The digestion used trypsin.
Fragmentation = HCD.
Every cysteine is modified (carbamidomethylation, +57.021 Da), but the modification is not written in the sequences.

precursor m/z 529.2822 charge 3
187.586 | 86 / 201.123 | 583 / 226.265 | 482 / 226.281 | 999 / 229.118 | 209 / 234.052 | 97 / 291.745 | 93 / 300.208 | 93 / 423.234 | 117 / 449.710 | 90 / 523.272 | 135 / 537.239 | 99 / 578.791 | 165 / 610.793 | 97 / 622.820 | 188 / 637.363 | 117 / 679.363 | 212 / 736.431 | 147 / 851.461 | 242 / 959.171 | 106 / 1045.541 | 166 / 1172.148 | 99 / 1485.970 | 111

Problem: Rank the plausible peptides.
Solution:
1) DLIAQGHDVTLFTR 0.99

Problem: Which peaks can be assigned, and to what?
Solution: [(423.234, "y3"), (637.363, "y5"), (736.431, "y6"), (851.461, "y7"), (1045.541, "y9"), (523.272, "y9++"), (622.820, "y11++"), (679.363, "y12++"), (229.118, "b2"), (578.791, "y10-NH3++"), (201.123, "a2")]

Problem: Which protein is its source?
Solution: 38 kDa ribosome-associated protein (Rap38, Q6Y682, Chlamydomonas reinhardtii), residues 77 to 90.

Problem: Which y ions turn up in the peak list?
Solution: y3, y5, y6, y7, y9, y11 and y12.

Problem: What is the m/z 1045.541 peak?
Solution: At m/z 1045.541: y9, corresponding to the last 9 residues (GHDVTLFTR), charge 1+.